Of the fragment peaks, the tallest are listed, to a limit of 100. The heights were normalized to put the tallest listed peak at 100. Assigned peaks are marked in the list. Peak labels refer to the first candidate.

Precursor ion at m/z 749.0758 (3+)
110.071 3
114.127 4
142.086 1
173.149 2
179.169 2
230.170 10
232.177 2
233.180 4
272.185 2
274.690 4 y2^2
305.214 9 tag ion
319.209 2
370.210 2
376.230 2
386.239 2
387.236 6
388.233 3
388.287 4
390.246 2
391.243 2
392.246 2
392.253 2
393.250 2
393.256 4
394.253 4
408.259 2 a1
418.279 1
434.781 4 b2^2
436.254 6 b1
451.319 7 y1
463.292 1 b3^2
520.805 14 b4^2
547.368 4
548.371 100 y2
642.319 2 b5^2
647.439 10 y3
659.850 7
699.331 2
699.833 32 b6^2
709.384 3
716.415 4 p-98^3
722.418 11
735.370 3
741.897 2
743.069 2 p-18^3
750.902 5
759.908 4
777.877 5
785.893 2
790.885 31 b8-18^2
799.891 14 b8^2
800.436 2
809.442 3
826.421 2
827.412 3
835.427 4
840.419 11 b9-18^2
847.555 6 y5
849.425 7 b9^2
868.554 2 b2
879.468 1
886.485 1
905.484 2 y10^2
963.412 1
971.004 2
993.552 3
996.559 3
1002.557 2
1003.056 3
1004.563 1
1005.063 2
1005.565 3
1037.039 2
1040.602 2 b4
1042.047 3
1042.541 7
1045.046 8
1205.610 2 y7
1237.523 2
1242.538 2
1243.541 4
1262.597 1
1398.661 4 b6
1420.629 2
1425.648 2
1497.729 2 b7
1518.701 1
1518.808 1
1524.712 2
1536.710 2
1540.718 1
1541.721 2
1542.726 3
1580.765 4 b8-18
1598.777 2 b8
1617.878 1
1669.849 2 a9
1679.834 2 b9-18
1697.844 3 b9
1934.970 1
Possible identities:
1. [TMTpro]-MK[TMTpro]GDY[Phospho]DVTVPK[TMTpro] (0.99)
Modifications: a TMTpro tag on the N-terminus, a TMTpro tag on K2, phosphorylation on Y5 and a TMTpro tag on K11
Monoisotopic mass: 2244.2047 Da
Matched intensity: 59%
Cleavages seen: 10 of 10
Observed mass: 2244.206 Da

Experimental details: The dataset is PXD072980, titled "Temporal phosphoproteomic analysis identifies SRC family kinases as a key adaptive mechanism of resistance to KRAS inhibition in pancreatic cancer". The sample originates from Homo sapiens. Recorded for this sample: strain: Panc 04.03; material: pancreatic cancer cells. Protease: trypsin. Mass spectrometer: Orbitrap Exploris 480. Fragmentation method: HCD.